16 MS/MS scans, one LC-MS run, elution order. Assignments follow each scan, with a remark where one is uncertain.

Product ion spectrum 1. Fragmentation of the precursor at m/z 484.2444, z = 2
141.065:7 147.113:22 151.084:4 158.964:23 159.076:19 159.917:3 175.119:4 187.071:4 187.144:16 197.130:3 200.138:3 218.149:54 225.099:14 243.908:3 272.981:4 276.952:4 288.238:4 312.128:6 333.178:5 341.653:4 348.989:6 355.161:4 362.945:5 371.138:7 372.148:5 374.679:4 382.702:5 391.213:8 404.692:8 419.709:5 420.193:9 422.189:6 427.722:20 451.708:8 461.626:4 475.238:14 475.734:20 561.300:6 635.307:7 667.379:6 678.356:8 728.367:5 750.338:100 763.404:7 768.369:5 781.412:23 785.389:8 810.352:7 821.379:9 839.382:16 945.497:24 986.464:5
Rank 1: GENALKDAK, carrying a sodium ion in place of a proton (+21.982 Da) at an undetermined site
Confidence: 90%
Source protein: Keratin, type II cytoskeletal 1 (KRT1, P04264) | Position in protein: 433-441 | Organism: Homo sapiens
Marked peaks:
147.11 y1
159.08 a2
187.07 b2
200.14 y2-H2O
218.15 y2
355.16 y3
372.15 b4
382.70 y7-NH3++
391.21 y7++
475.24 p-H2O++
475.73 p-NH3++
667.38 y6
750.34 b7
763.40 y7-H2O
781.41 y7
821.38 b8

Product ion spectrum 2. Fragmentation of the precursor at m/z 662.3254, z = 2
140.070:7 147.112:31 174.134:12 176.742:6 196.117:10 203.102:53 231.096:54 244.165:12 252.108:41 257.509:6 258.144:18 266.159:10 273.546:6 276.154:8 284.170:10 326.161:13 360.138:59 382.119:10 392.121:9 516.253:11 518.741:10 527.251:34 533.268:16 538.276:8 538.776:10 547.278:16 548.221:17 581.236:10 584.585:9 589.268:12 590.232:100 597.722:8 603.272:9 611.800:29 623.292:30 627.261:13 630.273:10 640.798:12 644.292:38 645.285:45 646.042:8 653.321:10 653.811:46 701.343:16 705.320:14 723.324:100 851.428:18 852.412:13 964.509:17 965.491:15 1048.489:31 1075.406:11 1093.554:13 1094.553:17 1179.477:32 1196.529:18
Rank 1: TEELKPQAEEK and a sodium ion in place of a proton (+21.982 Da), position not fixed by the fragments
Confidence: 90%
Source protein: G3BP stress granule assembly factor 2 (G3bp2, A0ABK0L449) | Position in protein: 223-233 | Organism: Rattus norvegicus
Marked peaks:
147.11 y1
203.10 a2
231.10 b2
258.14 y2-H2O
276.15 y2
360.14 b3
538.28 y9-H2O++
538.78 y9-H2O++ iso1
547.28 y9++
589.27 b10++
611.80 y10++
653.32 p-H2O++
653.81 p-NH3++
705.32 y6-H2O
723.32 y6
851.43 y7
964.51 y8
1048.49 b9
1093.55 y9
1094.55 y9 iso1

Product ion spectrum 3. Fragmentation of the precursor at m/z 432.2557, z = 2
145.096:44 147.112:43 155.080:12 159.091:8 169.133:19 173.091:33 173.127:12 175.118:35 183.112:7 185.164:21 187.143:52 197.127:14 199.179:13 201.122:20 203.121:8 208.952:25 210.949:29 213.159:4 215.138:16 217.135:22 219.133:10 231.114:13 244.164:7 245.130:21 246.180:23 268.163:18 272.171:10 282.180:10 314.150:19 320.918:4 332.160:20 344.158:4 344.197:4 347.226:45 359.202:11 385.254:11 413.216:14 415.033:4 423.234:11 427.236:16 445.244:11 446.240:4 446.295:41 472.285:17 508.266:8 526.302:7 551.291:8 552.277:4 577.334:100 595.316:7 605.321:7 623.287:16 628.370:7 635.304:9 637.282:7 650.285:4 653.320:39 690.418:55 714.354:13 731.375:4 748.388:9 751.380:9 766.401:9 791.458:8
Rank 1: ATIMVTVK picked at isotope +1
Confidence: 90%
Source protein: Renin receptor (Atp6ap2, Q6AXS4) | Position in protein: 75-82 | Organism: Rattus norvegicus
Marked peaks:
145.10 a2
147.11 y1
155.08 b2-H2O
173.09 b2
215.14 y4-NH3++
246.18 y2
268.16 b3-H2O
314.15 MVT-H2O internal
332.16 MVT internal
344.20 IMV internal
347.23 y3
445.24 TIMV internal
446.30 y4
577.33 y5
690.42 y6
791.46 y7

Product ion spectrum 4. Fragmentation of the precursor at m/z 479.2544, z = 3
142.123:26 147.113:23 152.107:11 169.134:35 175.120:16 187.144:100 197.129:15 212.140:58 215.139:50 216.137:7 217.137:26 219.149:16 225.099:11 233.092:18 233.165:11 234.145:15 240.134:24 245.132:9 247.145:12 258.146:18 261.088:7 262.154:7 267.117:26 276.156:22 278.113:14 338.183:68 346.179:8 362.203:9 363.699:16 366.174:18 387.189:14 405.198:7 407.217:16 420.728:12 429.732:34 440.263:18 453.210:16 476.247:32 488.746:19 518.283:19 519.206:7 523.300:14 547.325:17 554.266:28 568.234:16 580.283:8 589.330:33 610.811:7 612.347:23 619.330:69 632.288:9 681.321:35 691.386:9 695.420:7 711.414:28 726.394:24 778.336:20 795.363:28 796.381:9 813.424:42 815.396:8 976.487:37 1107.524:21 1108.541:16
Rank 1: LTIMYSHINGASK picked at isotope +1
Confidence: 99%
Source protein: E3 ubiquitin/ISG15 ligase TRIM25 (Trim25, Q6P7B3) | Position in protein: 205-217 | Organism: Rattus norvegicus
Marked peaks:
147.11 y1
187.14 a2
197.13 b2-H2O
215.14 b2
216.14 y2-H2O
234.15 y2
338.18 SHI internal
346.18 TIM internal
362.20 y4
363.70 y7++
407.22 y8++
476.25 y5
488.75 y9++
519.21 MYSH internal
554.27 y10++
589.33 y6
610.81 y11++
726.39 y7
813.42 y8
976.49 y9
1107.52 y10

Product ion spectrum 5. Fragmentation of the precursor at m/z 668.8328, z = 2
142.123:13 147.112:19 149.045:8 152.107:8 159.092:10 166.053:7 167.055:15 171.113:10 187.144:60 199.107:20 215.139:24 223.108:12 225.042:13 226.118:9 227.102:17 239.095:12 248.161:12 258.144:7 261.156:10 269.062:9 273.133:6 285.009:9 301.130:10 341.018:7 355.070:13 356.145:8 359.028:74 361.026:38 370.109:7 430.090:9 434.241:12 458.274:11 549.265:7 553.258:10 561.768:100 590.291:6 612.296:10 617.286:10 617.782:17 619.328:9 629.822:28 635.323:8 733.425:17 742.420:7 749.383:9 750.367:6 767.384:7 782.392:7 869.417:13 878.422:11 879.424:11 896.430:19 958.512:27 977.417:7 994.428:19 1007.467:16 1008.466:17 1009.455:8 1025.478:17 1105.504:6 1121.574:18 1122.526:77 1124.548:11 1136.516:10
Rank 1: LTPEEEEILNK plus a sodium ion in place of a proton (+21.982 Da), site not determined
Confidence: 90%
Marked peaks:
147.11 y1
171.11 TP-CO internal
187.14 a2
199.11 TP internal
215.14 b2
227.10 PE internal
261.16 y2
356.15 PEE internal
553.26 y9-NH3++
561.77 y9++
612.30 y10++
749.38 y6-H2O
750.37 y6-NH3
767.38 y6
878.42 y7-H2O
879.42 y7-H2O iso1
896.43 y7
1007.47 y8-H2O
1008.47 y8-NH3
1025.48 y8
1105.50 y9-NH3
1122.53 y9

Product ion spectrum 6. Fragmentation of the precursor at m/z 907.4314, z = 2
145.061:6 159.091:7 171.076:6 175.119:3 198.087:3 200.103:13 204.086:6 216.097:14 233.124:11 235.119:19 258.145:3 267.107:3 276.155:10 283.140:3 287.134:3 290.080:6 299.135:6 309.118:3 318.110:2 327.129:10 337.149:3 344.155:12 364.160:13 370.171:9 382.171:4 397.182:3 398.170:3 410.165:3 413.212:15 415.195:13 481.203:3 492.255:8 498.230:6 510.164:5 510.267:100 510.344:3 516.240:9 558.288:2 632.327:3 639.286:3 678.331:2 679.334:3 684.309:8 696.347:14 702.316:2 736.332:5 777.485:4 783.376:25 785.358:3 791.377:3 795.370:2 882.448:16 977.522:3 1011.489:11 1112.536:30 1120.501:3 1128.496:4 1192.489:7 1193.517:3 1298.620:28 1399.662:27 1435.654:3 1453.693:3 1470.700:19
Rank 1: no reliable match

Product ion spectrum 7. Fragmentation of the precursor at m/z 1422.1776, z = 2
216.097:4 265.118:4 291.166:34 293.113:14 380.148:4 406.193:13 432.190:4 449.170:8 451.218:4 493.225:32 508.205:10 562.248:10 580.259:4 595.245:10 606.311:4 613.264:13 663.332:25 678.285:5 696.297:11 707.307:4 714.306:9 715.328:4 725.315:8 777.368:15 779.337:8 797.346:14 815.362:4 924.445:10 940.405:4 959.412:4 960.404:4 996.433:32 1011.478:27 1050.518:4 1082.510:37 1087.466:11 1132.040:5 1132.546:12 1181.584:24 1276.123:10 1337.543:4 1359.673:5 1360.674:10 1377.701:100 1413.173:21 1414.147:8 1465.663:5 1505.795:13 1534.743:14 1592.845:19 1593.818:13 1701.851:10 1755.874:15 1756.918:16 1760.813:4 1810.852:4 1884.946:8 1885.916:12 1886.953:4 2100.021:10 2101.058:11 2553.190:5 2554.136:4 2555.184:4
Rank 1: YESSLYSQEYSKPVVASFNGLSDGSK picked at isotope +1
Confidence: 99%
Source protein: Microtubule-associated protein 1B (Map1b, P15205) | Position in protein: 1159-1184 | Organism: Rattus norvegicus
Marked peaks:
216.10 SQ internal
265.12 a2
291.17 y3
293.11 b2
380.15 b3
406.19 y4
449.17 b4-H2O
451.22 SSLY internal
493.23 y5
508.21 YSQE internal
562.25 b5-H2O
580.26 b5
606.31 y6
663.33 y7
725.32 b6-H2O
777.37 y8
924.45 y9
940.41 b8-H2O
1011.48 y10
1050.52 y20++
1082.51 y11
1087.47 b9
1132.04 y21++
1132.55 y21++ iso1
1181.58 y12
1337.54 b11
1359.67 y14-H2O
1360.67 y14-NH3
1377.70 y14
1413.17 p-NH3++
1465.66 b12
1505.80 y15
1592.85 y16
1755.87 y17
1760.81 b15
1884.95 y18
2100.02 y20

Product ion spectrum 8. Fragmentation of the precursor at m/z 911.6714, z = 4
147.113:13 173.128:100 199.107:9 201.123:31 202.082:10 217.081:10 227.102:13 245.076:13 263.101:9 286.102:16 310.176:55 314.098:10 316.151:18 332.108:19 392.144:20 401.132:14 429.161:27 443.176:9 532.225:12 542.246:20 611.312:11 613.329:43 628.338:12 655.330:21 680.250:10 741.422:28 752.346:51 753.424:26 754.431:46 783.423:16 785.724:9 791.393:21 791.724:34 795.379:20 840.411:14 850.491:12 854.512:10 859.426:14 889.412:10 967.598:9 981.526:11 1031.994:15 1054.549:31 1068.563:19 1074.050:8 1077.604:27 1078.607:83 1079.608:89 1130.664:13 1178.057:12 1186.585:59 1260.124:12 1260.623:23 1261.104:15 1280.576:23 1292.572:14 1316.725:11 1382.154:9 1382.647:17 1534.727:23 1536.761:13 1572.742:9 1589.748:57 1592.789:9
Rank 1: SIDDTSNFDEFPESDILKPTVTTSNHPETDYK picked at isotope +1
Confidence: 90%
Source protein: non-specific serine/threonine protein kinase (Stk38, A0A8I6GKQ3) | Position in protein: 537-568 | Organism: Rattus norvegicus
Marked peaks:
147.11 y1
173.13 a2
201.12 b2
310.18 y2
314.10 DDT-H2O internal
316.15 b3
332.11 DDT internal
392.14 FDE internal
429.16 PESD internal
443.18 PETD internal
532.23 b5
542.25 PESDI internal
655.33 PESDIL internal
752.35 y6
791.39 y21+++
791.72 y21+++ iso1
795.38 y14++
840.41 y22+++
859.43 y15++
889.41 y7
1186.59 y21++
1260.12 y22++
1260.62 y22++ iso1
1292.57 y11
1382.15 y24++
1382.65 y24++ iso1
1589.75 y14

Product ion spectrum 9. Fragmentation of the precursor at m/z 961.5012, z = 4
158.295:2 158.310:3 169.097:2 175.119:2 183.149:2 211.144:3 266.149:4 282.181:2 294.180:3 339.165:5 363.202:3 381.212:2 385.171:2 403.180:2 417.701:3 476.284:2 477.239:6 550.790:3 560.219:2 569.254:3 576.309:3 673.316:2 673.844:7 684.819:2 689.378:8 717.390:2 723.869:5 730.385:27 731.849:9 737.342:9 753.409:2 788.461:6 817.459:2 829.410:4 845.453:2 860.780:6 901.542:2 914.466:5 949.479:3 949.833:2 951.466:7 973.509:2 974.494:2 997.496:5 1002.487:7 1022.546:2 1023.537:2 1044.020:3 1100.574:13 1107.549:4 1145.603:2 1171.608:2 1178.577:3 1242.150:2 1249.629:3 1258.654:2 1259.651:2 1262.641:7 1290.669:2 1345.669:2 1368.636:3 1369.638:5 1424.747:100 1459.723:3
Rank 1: LFPPESSAPAPPAPPVSITSAPTAVNSSAPADKPLSNMK picked at isotope +1
Confidence: 90%
Source protein: Poly [ADP-ribose] polymerase 1 (Parp1, P27008) | Position in protein: 357-395 | Organism: Rattus norvegicus
Marked peaks:
266.15 PAP internal
294.18 PPV internal
363.20 PAPP internal
381.21 PPVS internal
550.79 y10++
569.25 PPESSA internal
817.46 y7
829.41 b8
860.78 y26+++
914.47 y18++
997.50 b10
1044.02 y21++
1100.57 y10
1171.61 y11
1242.15 y25++
1258.65 y12
1259.65 y12 iso1
1262.64 b13
1290.67 y26++
1345.67 y13
1459.72 y14

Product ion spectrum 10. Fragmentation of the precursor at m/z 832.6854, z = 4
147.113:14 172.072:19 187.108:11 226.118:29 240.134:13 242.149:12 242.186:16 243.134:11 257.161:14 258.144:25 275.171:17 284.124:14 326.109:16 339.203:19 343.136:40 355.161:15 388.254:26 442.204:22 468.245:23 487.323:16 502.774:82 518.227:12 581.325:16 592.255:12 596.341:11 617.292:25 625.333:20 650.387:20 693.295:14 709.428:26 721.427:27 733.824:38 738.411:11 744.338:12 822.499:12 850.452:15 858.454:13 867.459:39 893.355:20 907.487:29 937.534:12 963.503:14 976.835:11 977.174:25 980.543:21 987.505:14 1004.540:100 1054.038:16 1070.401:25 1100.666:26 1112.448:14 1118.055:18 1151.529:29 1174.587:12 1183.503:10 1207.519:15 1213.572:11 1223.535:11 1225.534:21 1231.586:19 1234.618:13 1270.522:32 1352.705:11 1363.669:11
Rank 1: (carb)-DIKPQLELIEDEEKLKETEPGEAYVIQK
Confidence: 80%
Marked peaks:
147.11 y1
226.12 PQ internal
240.13 b4-H2O++
242.15 QL internal
242.19 IK internal
243.13 LE internal
257.16 y2-H2O
258.14 y2-NH3
275.17 y2
284.12 EPG internal
339.20 PQL internal
355.16 PGEA internal
388.25 y3
468.25 PQLE internal
487.32 y4
502.77 y9++
518.23 PGEAY internal
581.33 PQLEL internal
617.29 PGEAYV internal
625.33 b5
650.39 y5
721.43 y6
738.41 b6
850.45 y7
858.45 y15-NH3++
867.46 b7
907.49 y8
963.50 b8-NH3
976.84 y25+++
977.17 y25+++ iso1
980.54 b8
987.51 y9-NH3
1004.54 y9
1118.06 y19++
1174.59 y20++
1234.62 y11
1363.67 y12

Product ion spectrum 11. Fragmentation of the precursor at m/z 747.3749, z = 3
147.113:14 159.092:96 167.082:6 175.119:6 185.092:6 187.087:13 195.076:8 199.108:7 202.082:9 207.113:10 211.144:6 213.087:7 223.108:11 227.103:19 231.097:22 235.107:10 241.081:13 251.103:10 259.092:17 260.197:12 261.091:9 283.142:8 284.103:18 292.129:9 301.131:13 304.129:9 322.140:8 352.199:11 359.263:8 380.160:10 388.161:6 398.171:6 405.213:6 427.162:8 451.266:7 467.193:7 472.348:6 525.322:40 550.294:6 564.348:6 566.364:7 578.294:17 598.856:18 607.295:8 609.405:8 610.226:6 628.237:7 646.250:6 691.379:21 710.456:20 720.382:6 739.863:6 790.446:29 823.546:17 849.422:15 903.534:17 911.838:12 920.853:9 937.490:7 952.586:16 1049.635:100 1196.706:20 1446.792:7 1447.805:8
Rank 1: EEWNSFSYFPEITHIVIK picked at isotope +1
Confidence: 99%
Source protein: Tyrosine-protein kinase (Jak1, A6JRN2) | Position in protein: 361-378 | Organism: Rattus norvegicus
Marked peaks:
147.11 y1
159.09 imm W
199.11 PE-CO internal
202.08 NS internal
207.11 SF-CO internal
223.11 SY-CO internal
227.10 PE internal
231.10 a2
235.11 SF internal
241.08 b2-H2O
251.10 SY internal
259.09 b2
260.20 y2
301.13 WN internal
304.13 SFS-H2O internal
322.14 SFS internal
352.20 ITH internal
359.26 y3
380.16 FSY-H2O internal
388.16 WNS internal
398.17 FSY internal
427.16 b3-H2O
451.27 THIV internal
472.35 y4
525.32 y9++
578.29 PEITH internal
598.86 y10++
609.41 y5
628.24 b5-H2O
646.25 b5
691.38 PEITHI internal
710.46 y6
823.55 y7
952.59 y8
1049.64 y9
1196.71 y10
1446.79 y12
1447.81 y12 iso1

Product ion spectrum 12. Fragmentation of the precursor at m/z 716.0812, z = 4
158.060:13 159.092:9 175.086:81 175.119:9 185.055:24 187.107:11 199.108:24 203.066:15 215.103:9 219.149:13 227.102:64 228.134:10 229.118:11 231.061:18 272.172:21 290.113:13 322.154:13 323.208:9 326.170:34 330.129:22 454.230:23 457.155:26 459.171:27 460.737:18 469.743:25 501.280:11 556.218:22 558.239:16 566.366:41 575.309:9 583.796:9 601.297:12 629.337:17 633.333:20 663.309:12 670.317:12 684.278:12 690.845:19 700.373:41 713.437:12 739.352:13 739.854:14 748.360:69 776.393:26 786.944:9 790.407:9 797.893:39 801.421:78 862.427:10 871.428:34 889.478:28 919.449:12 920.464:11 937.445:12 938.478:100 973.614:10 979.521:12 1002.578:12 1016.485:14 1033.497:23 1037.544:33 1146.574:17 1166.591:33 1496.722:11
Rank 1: DDPEVQFSW(ox)FVDDVEVHTAQTQPR
Confidence: 70%
Marked peaks:
159.09 imm W
175.12 y1
187.11 VD-CO internal
199.11 PE-CO internal
203.07 a2
215.10 VD internal
227.10 PE internal
228.13 VQ internal
229.12 EV internal
231.06 b2
272.17 y2
290.11 SW(ox) internal
326.17 PEV internal
330.13 VDD internal
454.23 PEVQ internal
457.16 b4
459.17 DDVE internal
460.74 y8-H2O++
469.74 y8++
501.28 y4
556.22 b5
583.80 y10++
601.30 PEVQF internal
629.34 y5
633.33 y11++
684.28 b6
690.85 y12++
700.37 y6
739.35 y13-H2O++
739.85 y13-H2O++ iso1
748.36 y13++
797.89 y14++
801.42 y7
862.43 y15-H2O++
871.43 y15++
920.46 y8-H2O
938.48 y8
1037.54 y9
1166.59 y10

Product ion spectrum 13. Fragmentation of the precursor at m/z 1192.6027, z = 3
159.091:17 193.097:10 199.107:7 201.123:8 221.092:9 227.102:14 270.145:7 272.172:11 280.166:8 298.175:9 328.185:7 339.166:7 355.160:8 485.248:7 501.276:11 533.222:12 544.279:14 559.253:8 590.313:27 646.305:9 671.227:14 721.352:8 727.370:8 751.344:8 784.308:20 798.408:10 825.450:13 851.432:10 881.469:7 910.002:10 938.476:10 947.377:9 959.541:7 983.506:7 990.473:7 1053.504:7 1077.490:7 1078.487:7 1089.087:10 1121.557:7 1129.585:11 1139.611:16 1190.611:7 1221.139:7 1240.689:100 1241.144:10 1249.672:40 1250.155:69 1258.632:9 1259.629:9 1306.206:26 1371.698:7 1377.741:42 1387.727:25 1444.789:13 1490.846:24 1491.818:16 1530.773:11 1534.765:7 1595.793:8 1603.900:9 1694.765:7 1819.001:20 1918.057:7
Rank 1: GSEDQGNLYIGYTMQVGSAILHPSEITLVTGAPR picked at isotope +1
Confidence: 90%
Source protein: Integrin alpha 3 variant B (Itga3, I4DUB5) | Position in protein: 241-274 | Organism: Rattus norvegicus
Marked peaks:
193.10 GY-CO internal
201.12 VT internal
221.09 GY internal
272.17 y2
501.28 y5
671.23 b7-NH3
784.31 b8-NH3
910.00 y18++
947.38 b9-NH3
959.54 y19++
1077.49 b10
1078.49 b10 iso1
1089.09 y21++
1139.61 y22++
1221.14 y23++
1240.69 y12
1241.14 y24-NH3++
1249.67 y24++
1306.21 y25++
1377.74 y13
1387.73 y26++
1490.85 y14
1603.90 y15
1819.00 y18
1918.06 y19

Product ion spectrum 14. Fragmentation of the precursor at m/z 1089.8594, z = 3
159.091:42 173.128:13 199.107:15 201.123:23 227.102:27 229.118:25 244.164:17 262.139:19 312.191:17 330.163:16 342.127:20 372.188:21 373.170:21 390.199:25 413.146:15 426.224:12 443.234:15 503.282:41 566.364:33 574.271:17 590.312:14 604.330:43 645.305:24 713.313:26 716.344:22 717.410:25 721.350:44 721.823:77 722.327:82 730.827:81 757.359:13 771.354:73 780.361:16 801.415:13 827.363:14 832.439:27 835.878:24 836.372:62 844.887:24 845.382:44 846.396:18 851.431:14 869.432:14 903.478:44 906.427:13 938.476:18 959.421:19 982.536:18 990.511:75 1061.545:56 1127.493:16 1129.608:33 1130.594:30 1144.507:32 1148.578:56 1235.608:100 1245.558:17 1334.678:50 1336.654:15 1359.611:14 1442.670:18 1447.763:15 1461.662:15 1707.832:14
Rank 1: TPLMMAAENGQTNTVEMLVSSASADLTLQDK picked at isotope +1
Confidence: 99%
Marked peaks:
173.13 TV-CO internal
199.11 b2
201.12 TV internal
229.12 VE internal
262.14 y2
312.19 b3
330.16 TVE internal
372.19 y3-H2O
373.17 y3-NH3
390.20 y3
443.23 b4
503.28 y4
574.27 b5
604.33 y5
645.31 b6
716.34 b7
717.41 y6
832.44 y7
845.38 b8
903.48 y8
959.42 b9
990.51 y9
1061.55 y10
1127.49 b11-NH3
1144.51 b11
1148.58 y11
1235.61 y12
1245.56 b12
1334.68 y13
1359.61 b13
1447.76 y14
1707.83 y16

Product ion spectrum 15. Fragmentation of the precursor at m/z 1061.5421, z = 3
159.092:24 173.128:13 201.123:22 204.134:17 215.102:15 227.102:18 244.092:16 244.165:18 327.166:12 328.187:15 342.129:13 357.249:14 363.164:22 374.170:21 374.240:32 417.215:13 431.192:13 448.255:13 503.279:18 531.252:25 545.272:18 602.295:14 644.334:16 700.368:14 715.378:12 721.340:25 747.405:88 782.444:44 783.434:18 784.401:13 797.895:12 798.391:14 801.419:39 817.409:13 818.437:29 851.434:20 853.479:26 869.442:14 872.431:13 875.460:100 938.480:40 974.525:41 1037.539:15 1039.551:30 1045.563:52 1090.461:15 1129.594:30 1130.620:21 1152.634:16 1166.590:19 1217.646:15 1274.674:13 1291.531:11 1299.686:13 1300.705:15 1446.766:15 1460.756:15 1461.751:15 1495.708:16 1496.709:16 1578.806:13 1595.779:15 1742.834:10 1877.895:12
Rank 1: SAFGISVASIGDINQDGFQDIAVGAPFEGLGK picked at isotope +2
Confidence: 85%
Source protein: Integrin alpha 3 variant B (Itga3, I4DUB5) | Position in protein: 367-398 | Organism: Rattus norvegicus
Marked peaks:
204.13 y2
363.16 b4
374.17 PFE internal
374.24 y4
431.19 PFEG internal
503.28 y5
545.27 b6-H2O
644.33 b7-H2O
715.38 b8-H2O
747.41 y7
801.42 y8-NH3
818.44 y8
875.46 y9
974.53 y10
1045.56 y11
1460.76 b15
1461.75 b15 iso1

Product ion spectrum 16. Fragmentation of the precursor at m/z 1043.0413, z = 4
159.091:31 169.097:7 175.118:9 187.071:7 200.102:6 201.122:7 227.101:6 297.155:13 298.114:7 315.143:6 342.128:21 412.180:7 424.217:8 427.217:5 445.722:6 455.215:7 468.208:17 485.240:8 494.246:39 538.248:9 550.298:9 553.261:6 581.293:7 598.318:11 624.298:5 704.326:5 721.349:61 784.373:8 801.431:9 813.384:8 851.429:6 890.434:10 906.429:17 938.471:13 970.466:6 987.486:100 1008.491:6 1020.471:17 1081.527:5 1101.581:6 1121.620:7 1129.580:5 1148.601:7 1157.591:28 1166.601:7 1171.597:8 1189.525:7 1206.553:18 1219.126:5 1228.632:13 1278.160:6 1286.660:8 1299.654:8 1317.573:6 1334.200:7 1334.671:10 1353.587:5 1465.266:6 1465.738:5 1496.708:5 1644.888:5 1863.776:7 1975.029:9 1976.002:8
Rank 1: QGLGELPGTVESLQEQVHLLLSQDPAQAAGLPPQDFLDR picked at isotope +2
Confidence: 90%
Source protein: Cytoskeleton-associated protein 4 (Ckap4, D3ZH41) | Position in protein: 467-505 | Organism: Rattus norvegicus
Marked peaks:
169.10 PA internal
175.12 y1
187.07 GE internal
200.10 AQ internal
201.12 TV internal
297.16 PAQ internal
412.18 QDPA internal
445.72 y7++
468.21 b5-NH3
494.25 y8++
550.30 y4
581.29 b6-NH3
598.32 b6
890.43 y7
970.47 y8-NH3
987.49 y8
1157.59 y10
1228.63 y11
1278.16 b24-NH3++
1286.66 b24++
1299.65 y12

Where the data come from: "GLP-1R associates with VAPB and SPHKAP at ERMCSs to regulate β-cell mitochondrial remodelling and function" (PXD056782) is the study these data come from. Material from Rattus norvegicus was analysed. Experimental condition: material: beta cell line (insulinoma cells); extract: anti-FLAG co-immunoprecipitate, on-bead tryptic digest. Digestion protease: trypsin. MS instrument: Q Exactive | fragmentation: HCD.